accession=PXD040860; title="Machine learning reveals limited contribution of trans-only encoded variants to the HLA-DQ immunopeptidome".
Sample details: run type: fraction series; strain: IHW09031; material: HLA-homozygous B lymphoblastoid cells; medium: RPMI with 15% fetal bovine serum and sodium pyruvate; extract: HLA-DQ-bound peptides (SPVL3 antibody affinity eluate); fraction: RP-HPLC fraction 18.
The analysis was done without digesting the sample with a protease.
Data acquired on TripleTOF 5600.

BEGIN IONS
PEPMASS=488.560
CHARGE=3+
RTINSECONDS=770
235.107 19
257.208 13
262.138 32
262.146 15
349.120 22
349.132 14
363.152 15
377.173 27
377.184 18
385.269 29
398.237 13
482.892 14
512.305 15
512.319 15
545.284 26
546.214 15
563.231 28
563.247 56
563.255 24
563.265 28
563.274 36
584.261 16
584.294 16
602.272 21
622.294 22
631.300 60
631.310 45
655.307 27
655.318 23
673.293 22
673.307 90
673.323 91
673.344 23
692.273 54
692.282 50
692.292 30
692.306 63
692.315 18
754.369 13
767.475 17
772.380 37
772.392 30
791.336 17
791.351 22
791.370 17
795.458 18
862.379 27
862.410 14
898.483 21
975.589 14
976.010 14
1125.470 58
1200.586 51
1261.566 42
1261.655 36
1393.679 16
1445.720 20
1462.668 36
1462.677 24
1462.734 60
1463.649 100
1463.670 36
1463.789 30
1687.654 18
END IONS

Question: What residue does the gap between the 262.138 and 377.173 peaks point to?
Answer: Difference 115.035, in line with aspartate (D) (residue mass 115.027).

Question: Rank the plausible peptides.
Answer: DSGDKVAVEWDKD
Chance of being right: 0.99

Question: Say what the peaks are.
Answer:
262.14  y2
377.17  y3
482.89  parent-NH3+++
545.28  y9++
546.21  y4-NH3
563.25  y4
584.26  b6-H2O
602.27  b6
622.29  y11-H2O++
631.31  y11++
655.31  b7-H2O
673.32  b7
692.29  y5
754.37  b8-H2O
772.38  b8
791.35  y6
862.38  y7
1261.57  y11
1463.67  parent

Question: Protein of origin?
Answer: Soluble calcium-activated nucleotidase 1 (CANT1, Q8WVQ1), residues 138 to 150.

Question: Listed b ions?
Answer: b6, b7 and b8.

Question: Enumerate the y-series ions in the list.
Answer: y2, y3, y4, y5, y6, y7, y9 and y11.

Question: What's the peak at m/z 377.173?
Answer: The ion at m/z 377.173 is y3, corresponding to the last 3 residues (DKD), charge 1+.